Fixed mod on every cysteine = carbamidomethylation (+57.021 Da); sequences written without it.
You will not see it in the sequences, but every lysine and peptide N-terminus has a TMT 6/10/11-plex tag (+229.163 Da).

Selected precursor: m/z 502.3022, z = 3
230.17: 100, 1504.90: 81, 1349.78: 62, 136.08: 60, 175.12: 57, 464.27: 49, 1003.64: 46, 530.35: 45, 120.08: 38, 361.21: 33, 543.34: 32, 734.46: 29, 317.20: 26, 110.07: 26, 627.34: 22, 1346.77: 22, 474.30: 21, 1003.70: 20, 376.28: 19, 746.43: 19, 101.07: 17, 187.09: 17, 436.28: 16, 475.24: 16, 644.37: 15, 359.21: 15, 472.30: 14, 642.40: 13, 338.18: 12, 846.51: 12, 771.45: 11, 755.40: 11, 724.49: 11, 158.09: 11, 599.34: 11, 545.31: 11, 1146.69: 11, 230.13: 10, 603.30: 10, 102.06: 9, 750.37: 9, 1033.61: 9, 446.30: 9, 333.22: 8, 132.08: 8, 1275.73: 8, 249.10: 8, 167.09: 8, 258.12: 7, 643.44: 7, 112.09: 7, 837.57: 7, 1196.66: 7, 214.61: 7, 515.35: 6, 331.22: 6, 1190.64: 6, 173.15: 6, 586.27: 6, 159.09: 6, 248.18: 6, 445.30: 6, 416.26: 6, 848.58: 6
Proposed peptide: ELAVEAMKR
Certainty: almost certain
Mods: only the fixed ones
Calculated monoisotopic mass: 1503.8849 Da
Precursor error: -0.1 ppm
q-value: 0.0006
Organism: Homo sapiens
Precursor neutral mass: 1503.885 Da
Explained peaks:
230.17: 100 (intact tag), 1504.90: 81 (precursor+), 1349.78: 62 (?), 136.08: 60 (?), 175.12: 57 (y1+), 464.27: 49 (?), 1003.64: 46 (?), 530.35: 45 (?), 120.08: 38 (?), 361.21: 33 (?), 543.34: 32 (b3+), 734.46: 29 (y4+), 317.20: 26 (?), 110.07: 26 (?), 627.34: 22 (?), 1346.77: 22 (?), 474.30: 21 (?), 1003.70: 20 (?), 376.28: 19 (?), 746.43: 19 (?), 101.07: 17 (?), 187.09: 17 (?), 436.28: 16 (?), 475.24: 16 (?), 644.37: 15 (?), 359.21: 15 (b1+), 472.30: 14 (b2+), 642.40: 13 (b4+), 338.18: 12 (?), 846.51: 12 (?), 771.45: 11 (b5+), 755.40: 11 (?), 724.49: 11 (?), 158.09: 11 (y1-NH3+), 599.34: 11 (?), 545.31: 11 (?), 1146.69: 11 (y8+), 230.13: 10 (?), 603.30: 10 (?), 102.06: 9 (imm(E)), 750.37: 9 (?), 1033.61: 9 (y7+), 446.30: 9 (?), 333.22: 8 (?), 132.08: 8 (?), 1275.73: 8 (?), 249.10: 8 (?), 167.09: 8 (?), 258.12: 7 (?), 643.44: 7 (?), 112.09: 7 (imm(R-NH3)), 837.57: 7 (?), 1196.66: 7 (?), 214.61: 7 (?), 515.35: 6 (y2-NH3+), 331.22: 6 (a1+), 1190.64: 6 (?), 173.15: 6 (?), 586.27: 6 (?), 159.09: 6 (?), 248.18: 6 (?), 445.30: 6 (?), 416.26: 6 (?), 848.58: 6 (?)

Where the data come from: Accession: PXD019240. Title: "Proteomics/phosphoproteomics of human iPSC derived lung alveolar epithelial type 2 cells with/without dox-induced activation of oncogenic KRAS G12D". The sample was obtained from Homo sapiens. Sample conditions: strain: iPSC line with NKX2-1 GFP and SFTPC tdTomato reporters; material: iPSC-derived alveolar epithelial type 2 cells; genotype: doxycycline-inducible KRAS G12D in AAVS1; extract: whole proteome; tmt mix: doxycycline vs vehicle. Digestion protease: trypsin. The measurements were made on Q Exactive HF-X. Charge deconvolution was applied to those fragments whose charge was readable.